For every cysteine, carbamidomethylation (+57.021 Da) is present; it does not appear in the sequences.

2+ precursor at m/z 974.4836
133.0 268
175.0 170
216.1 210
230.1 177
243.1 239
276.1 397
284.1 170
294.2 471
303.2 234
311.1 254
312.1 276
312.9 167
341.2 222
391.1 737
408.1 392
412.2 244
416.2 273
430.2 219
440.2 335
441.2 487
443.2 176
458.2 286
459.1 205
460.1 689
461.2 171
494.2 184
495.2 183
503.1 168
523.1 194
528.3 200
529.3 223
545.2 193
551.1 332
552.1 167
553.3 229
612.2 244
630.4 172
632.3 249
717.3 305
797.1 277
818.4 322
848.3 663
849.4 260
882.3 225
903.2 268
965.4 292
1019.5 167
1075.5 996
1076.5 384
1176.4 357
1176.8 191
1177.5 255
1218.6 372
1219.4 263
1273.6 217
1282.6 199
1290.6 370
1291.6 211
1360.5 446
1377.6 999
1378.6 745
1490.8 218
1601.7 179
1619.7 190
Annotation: 175.0: y_1 +R, 303.2: y_2 +Q, 416.2: y_3 +I, 545.2: y_4 +E, 632.3: y_5 +S, 848.3: y_7 +SE, 1075.5: y_10 +GGL, 1176.4: y_11 +T, 1290.6: y_12 +N, 1377.6: y_13 +S, 1490.8: y_14 +I, 1619.7: y_15 +E, 216.1: b_2 +QS, 458.2: b_4 +IE, 528.3: y_4-NH3, 529.3: y_10-H2O++, 1273.6: y_12-NH3, 1601.7: y_15-H2O, 311.1: b_3-H2O, 312.1: b_3-NH3, 440.2: b_4-H2O, 441.2: b_4-NH3, 553.3: b_5-H2O, 430.2: a_4, 965.4: prec-H2O++, 849.4: y_7 isotope, 1076.5: y_10 isotope, 1291.6: y_12 isotope, 1378.6: y_13 isotope
Best hit: QSIEISNTGGLSESEIQR (0.99)
Modifications: none
Mass error: -1.0 ppm
Share of listed intensity explained: 51%
Taxon: Trichodesmium erythraeum
Order not fixed by the main ion series: Q1-S2, G9-L11, S12-E13

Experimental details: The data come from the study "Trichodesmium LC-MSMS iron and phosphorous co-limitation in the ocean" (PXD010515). The sample was obtained from Trichodesmium erythraeum IMS101. Sample conditions: strain: IMS101. Protease used: trypsin. Run on Orbitrap Fusion. The fragment scans are low resolution (about ±0.5 m/z).